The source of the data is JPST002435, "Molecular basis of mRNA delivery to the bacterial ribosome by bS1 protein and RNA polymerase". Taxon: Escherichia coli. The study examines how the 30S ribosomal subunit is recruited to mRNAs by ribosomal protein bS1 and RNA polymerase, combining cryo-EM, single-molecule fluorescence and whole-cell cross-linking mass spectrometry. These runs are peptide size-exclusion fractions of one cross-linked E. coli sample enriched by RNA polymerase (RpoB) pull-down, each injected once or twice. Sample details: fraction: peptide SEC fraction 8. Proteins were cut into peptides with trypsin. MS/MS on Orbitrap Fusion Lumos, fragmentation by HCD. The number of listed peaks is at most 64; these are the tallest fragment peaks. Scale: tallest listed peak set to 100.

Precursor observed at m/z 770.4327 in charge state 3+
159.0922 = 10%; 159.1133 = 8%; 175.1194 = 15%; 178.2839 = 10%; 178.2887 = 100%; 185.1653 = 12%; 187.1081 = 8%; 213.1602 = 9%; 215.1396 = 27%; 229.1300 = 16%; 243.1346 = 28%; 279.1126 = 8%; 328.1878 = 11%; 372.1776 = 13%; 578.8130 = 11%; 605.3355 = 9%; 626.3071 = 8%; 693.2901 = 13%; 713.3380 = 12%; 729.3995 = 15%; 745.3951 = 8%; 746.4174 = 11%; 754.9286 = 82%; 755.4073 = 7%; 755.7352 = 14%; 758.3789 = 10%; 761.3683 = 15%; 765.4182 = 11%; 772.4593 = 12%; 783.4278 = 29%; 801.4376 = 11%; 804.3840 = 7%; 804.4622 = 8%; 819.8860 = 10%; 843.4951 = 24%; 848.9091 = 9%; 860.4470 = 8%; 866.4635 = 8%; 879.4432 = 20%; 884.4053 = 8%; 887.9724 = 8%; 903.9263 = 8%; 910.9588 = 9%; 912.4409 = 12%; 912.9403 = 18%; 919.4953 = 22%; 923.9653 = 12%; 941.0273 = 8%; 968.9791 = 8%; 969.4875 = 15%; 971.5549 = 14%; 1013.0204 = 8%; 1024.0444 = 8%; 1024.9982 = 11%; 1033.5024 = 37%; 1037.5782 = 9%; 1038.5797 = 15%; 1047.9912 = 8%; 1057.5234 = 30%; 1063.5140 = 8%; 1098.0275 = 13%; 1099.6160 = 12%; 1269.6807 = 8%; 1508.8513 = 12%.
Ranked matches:
1) SVIETATVPLAQQQADALLNVK (prob. 90%)
Elemental formula: C101H173N27O34 | Mass error: +5.4 ppm | Share of listed intensity explained: 25% | Taxon: Escherichia coli | Neutral mass: 2308.276 Da | Residues whose order the peaks leave open: S1-V2, I3-E4, T5-T7, P9-Q12, D16-K22
What each peak is:
159.1133 a2
187.1081 b2
605.3355 y11-18^2+
746.4174 y14-17^2+
754.9286 y14^2+
772.4593 y7
783.4278 b8-18
801.4376 b8
804.4622 y15^2+
843.4951 y8
941.0273 y18^2+
971.5549 y9
1099.6160 y10
1508.8513 y14